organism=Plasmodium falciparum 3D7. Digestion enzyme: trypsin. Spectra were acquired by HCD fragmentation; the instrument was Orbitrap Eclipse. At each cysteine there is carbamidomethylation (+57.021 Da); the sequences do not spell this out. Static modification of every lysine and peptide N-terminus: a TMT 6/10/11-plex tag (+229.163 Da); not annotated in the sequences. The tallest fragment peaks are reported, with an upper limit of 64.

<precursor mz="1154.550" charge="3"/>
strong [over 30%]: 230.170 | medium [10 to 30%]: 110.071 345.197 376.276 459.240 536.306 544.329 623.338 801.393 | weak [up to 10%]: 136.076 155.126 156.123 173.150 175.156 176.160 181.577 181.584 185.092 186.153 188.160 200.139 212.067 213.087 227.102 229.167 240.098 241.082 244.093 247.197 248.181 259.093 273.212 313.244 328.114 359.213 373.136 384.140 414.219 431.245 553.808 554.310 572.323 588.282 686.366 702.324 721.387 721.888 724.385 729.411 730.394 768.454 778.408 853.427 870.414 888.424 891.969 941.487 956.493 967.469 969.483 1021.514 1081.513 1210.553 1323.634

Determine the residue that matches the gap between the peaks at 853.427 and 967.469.
The gap is 114.042, which matches asparagine (N), residue mass 114.043.

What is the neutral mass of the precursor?
M = (m/z − 1.00728) × 3 = 3460.628 Da.

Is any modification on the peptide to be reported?
Yes, the following: phosphorylation on S6.

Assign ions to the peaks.
cleaved tag = 230.17, y1 = 376.28, b1 = 345.20, b2 = 459.24, b5 = 801.39, a3 = 544.33, y3 = 623.34, y2 = 536.31, y4 = 724.39, a2 = 431.25, b3 = 572.32, b4 = 686.37, b9-H3PO4^2+ M+1 = 721.89, b9-H3PO4^2+ = 721.39, b10-H3PO4^2+ = 778.41, int. NE = 244.09, b6-H3PO4 = 870.41, y7 = 1081.51, y5 = 853.43, y6 = 967.47, b7-H3PO4 = 969.48, y9 = 1323.63, b3-H2O = 554.31, int. EE-H2O = 241.08, y8 = 1210.55, int. EE = 259.09, b12-H3PO4^2+ = 891.97, int. NEE = 373.14, b13-H3PO4^2+ = 956.49

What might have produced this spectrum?
#1 DNINDS(ph)VKDNINEELENNETSCK: very strong, 99%

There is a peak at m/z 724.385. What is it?
The peak at m/z 724.385 is the ion y4, which here means the last 4 residues (TSCK), charge 1+.

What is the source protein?
SET domain protein, putative (PF3D7_0827800, Q8IBB0), residues 720 to 742.

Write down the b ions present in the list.
b1, b2, b3, b4 and b5.